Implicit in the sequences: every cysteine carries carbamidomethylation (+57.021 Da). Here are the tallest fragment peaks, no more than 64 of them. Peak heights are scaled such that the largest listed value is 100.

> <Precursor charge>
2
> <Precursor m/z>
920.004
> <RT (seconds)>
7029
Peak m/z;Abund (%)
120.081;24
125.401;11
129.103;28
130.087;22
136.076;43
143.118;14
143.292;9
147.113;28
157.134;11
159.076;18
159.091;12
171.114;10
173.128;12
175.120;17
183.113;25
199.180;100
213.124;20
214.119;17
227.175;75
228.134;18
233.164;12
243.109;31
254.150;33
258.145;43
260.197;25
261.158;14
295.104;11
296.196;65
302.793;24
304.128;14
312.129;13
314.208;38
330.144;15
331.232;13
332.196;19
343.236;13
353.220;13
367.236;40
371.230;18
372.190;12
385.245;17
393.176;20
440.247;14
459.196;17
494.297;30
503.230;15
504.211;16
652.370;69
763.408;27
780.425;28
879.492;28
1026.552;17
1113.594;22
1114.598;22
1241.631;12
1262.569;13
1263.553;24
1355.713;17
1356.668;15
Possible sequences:
1) LLSAVNQSFVQGTYAIK (99%)
Elemental formula: C84H135N21O25 | Calculated monoisotopic mass: 1837.9938 Da | Share of listed intensity explained: 71% | Bonds covered: 13 of 16 | From protein: Molybdopterin synthase sulfur carrier subunit (moaD, B4ESV2) | Neutral mass: 1837.993 Da | Order taken from the database: N6-Q7, G12-T13
Peak assignments: 199.180 a2, 227.175 b2, 652.370 y6, 296.196 b3-H2O, 258.145 internal SAV, 136.076 imm Y, 367.236 b4-H2O, 314.208 b3, 243.109 internal NQ, 494.297 y4, 780.425 y7, 129.103 y1-H2O, 147.113 y1, 879.492 y8, 763.408 y14^2, 260.197 y2, 120.081 imm F, 1114.598 y10 iso1, 130.087 y1-NH3, 1113.594 y10, 393.176 internal GTYA, 228.134 internal VQ, 371.230 internal LSAV, 159.076 internal SA, 1355.713 y12, 385.245 b4, 1026.552 y9, 214.119 internal VN, 143.118 internal AV-CO, 440.247 y8^2, 331.232 y3, 372.190 internal SAVN, 171.114 internal AV

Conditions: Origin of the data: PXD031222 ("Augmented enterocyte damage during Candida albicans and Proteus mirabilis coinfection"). Species listed for the study: Candida albicans and Proteus mirabilis HI4320. Digestion: trypsin. The instrument in this experiment was Q Exactive HF.